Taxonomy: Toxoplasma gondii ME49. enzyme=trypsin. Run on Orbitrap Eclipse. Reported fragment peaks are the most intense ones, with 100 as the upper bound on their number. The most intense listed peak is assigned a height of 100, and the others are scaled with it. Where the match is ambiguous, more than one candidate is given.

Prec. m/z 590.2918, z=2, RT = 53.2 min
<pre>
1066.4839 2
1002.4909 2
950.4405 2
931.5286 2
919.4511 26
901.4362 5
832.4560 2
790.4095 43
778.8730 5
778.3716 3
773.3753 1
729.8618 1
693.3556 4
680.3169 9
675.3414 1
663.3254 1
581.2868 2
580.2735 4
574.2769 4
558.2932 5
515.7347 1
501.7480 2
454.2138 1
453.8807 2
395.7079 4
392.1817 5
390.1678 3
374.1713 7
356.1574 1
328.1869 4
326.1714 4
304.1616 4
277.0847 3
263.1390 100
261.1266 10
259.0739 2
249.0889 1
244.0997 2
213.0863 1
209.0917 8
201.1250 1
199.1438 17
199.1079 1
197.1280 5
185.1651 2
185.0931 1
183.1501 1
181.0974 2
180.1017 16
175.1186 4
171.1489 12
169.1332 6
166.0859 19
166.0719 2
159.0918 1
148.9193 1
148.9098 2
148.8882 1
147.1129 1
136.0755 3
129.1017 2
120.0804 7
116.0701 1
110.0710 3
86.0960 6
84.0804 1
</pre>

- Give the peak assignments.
  immonium L/I = 86.0960; immonium F = 120.0804; y1 = 175.1186; b2-CH4SO = 197.1280; b2 = 261.1266; y2 = 304.1616; b3-CH4SO = 326.1714; b3 = 390.1678; y6^2 = 395.7079; parent-CH4SO^2 = 558.2932; y4 = 580.2735; parent-H2O^2 = 581.2868; y5-H2O = 675.3414; y5 = 693.3556; y6-NH3 = 773.3753; y6 = 790.4095; y7-H2O = 901.4362; y7 = 919.4511; y8-CH4SO = 1002.4909; y8 = 1066.4839

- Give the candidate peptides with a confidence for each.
  LM[+15.9949]EPIFEER - 0.99

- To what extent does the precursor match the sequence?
  Referenced to the computed m/z of 590.2894, the error is +4.1 ppm.